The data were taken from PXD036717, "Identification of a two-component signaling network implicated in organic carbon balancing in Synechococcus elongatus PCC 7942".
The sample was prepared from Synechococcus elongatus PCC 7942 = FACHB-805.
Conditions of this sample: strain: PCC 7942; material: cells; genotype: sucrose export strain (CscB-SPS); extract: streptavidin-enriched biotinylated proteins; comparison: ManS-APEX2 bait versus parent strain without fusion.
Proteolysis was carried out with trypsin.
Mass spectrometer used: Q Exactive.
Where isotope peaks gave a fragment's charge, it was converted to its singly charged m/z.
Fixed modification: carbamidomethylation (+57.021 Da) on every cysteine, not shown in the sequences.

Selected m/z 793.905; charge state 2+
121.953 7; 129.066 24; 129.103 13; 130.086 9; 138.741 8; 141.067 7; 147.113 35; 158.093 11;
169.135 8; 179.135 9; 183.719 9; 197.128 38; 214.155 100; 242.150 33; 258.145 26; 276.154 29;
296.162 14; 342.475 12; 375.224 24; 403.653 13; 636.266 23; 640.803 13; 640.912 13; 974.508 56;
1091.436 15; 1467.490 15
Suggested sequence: QIADNAGAEGSVVVEK
Estimated confidence: very likely
Next best: none in contention
Calculated mass: 1585.7948 Da; Bond coverage: 5 of 15; Neutral mass: 1585.795 Da; Order not shown by the fragments: Q1-I2, A3-A6, G7-V13
Fragment assignments:
129.07 → int. AG
129.10 → y1-18
130.09 → y1-17
147.11 → y1
214.16 → a2
242.15 → b2
258.15 → y2-18
276.15 → y2
296.16 → b3-17
375.22 → y3
974.51 → y10